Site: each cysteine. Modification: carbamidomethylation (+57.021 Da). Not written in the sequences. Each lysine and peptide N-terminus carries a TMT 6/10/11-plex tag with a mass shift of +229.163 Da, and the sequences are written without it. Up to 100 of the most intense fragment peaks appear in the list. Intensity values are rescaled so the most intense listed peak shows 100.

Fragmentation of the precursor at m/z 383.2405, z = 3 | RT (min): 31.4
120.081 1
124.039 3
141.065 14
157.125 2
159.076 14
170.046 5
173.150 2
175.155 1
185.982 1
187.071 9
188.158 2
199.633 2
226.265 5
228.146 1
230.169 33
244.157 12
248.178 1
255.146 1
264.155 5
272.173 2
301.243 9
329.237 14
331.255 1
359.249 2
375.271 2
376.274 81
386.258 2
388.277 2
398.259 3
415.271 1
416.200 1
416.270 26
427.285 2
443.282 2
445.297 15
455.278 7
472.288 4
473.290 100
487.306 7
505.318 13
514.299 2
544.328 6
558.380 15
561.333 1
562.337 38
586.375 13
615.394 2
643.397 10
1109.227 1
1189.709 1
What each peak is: 376.274 y1, 505.318 y2, 562.337 y3, 329.237 b1, 416.270 b2, 473.290 b3, 586.375 b4, 643.397 b5, 359.249 y1-NH3, 487.306 y2-H2O, 244.157 y2-H2O++, 544.328 y3-H2O, 398.259 b2-H2O, 455.278 b3-H2O, 301.243 a1, 388.277 a2, 445.297 a3, 558.380 a4, 159.076 GE-CO internal, 187.071 GE internal, 230.169 tag ion
Candidates, best first:
1. VSGLGEK [firm, 99%]
Modifications: only the fixed ones
Chemical formula: C45[13C]8H92N10[15N]2O15
Calculated monoisotopic mass: 1146.7014 Da
Backbone bonds with an ion: 6 of 6
Protein: Filamin-A (FLNA, P21333)
Position in protein: 976-982
Observed mass: 1146.700 Da

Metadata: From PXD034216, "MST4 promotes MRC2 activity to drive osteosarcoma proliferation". Taxonomy: Homo sapiens. Recorded for this sample: strain: SaOS-2; material: osteosarcoma cells; tmt mix: MST4 overexpression and empty vector control, three replicates each. The protease here was trypsin. The fragmentation method was HCD, and the measurements were made on Orbitrap Fusion.